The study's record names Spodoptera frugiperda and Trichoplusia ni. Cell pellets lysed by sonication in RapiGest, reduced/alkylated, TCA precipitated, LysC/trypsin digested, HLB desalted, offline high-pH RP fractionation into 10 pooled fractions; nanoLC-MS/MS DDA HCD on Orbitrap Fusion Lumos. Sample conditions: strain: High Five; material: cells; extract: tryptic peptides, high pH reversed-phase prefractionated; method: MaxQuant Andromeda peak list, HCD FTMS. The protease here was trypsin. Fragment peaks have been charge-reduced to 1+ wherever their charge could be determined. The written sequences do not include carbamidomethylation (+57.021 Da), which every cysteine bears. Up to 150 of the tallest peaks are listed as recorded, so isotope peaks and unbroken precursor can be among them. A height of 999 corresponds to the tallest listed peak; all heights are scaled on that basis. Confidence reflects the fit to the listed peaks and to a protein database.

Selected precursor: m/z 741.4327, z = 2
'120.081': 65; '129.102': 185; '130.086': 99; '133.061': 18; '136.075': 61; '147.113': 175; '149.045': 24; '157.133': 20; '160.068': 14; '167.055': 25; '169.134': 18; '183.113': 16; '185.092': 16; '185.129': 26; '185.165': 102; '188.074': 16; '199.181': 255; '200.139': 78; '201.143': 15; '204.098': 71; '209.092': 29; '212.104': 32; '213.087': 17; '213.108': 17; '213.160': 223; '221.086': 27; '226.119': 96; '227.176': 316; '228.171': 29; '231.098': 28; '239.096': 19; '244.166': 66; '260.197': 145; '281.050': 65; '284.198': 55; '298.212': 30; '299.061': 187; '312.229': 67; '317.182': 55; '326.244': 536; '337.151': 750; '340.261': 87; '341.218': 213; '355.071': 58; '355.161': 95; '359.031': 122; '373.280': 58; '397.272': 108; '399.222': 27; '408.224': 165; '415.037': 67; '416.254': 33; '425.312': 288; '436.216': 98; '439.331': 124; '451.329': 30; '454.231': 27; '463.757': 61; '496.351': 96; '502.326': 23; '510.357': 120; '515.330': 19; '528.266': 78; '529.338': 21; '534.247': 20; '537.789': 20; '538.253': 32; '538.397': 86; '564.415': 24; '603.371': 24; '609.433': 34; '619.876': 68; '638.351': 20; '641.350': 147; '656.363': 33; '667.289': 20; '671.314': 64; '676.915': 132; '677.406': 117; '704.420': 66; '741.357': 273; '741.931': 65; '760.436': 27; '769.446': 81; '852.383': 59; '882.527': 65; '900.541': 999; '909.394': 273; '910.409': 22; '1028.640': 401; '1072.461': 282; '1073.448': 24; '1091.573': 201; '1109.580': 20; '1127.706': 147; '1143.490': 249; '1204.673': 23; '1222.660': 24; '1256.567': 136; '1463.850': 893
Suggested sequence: EPQVKPVTTELLK, firm
Modifications: none
Chemical formula: C67H116N16O21
Calculated mass: 1480.8501 Da
Mass error: +0.5 ppm
Explained intensity: 36%
Cleavages seen: 10 of 12
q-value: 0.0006
Neutral mass: 1480.851 Da
Specificity: one end was not made by the enzyme
Assignments: y1-18 129.102, y1-17 130.086, y1 147.113, b2-18 209.092, y2 260.197, b3-18 337.151, b3 355.161, y3 373.280, int. PVTT 399.222, b4-18 436.216, b4 454.231, y4 502.326, int. PVTTE 528.266, y5 603.371, y11-17^2 619.876, int. PVTTEL 641.350, y12^2 676.915, y6 704.420, b7-18 760.436, y8-18 882.527, y8 900.541, y9 1028.640, b10-18 1091.573, b10 1109.580, y10 1127.706, b11 1222.660